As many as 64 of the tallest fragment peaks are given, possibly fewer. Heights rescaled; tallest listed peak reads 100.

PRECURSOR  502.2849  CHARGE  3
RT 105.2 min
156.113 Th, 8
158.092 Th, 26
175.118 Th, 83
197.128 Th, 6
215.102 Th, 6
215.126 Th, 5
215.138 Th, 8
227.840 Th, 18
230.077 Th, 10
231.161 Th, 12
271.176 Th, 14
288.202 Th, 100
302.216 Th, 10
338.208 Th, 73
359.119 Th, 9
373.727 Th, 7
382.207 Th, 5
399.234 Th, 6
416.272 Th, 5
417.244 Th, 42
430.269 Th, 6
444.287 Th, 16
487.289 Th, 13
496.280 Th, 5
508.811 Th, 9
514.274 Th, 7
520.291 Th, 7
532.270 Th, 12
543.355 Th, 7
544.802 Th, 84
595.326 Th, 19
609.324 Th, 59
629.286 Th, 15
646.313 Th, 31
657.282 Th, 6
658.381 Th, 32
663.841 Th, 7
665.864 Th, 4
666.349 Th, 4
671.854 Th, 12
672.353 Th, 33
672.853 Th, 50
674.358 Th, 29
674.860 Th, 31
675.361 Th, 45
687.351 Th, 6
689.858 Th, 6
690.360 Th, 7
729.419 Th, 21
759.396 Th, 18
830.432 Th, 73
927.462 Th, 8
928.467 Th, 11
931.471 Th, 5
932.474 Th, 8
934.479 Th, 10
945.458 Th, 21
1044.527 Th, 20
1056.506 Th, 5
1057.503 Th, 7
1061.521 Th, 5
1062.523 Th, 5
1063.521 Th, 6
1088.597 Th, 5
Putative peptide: (tmtpro)-RVDALNDEIR
Confidence in the match: 99%
Elemental formula: C57[13C]7H110N18[15N]2O21
Calculated mass: 1503.8330 Da
Error: -0.1 ppm
Bonds covered: 9 of 9
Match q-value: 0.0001
Protein: Structural maintenance of chromosomes protein 3 (SMC3, Q9UQE7)
Location: 796-805
Observed mass: 1503.833 Da
Ions assigned: 175.12 y1, 288.20 y2, 417.24 y3, 532.27 y4, 646.31 y5, 759.40 y6, 830.43 y7, 945.46 y8, 1044.53 y9, 231.16 b1++, 338.21 b3++, 373.73 b4++, 430.27 b5++, 487.29 b6++, 1088.60 b7, 544.80 b7++, 609.32 b8++, 665.86 b9++, 158.09 y1-NH3, 271.18 y2-NH3, 399.23 y3-H2O, 629.29 y5-NH3, 543.36 b2-NH3, 658.38 b3-NH3, 729.42 b4-NH3, 496.28 precursor-H2O+++, 215.10 int VD, 230.08 int ND, 359.12 int NDE

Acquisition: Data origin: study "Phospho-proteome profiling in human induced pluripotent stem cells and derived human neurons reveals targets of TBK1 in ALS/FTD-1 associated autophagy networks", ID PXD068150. The sample originates from Homo sapiens. Conditions of this sample: method: TMTpro 18-plex, Orbitrap HCD MS2. Proteolytic enzyme: trypsin. Dissociation method: HCD.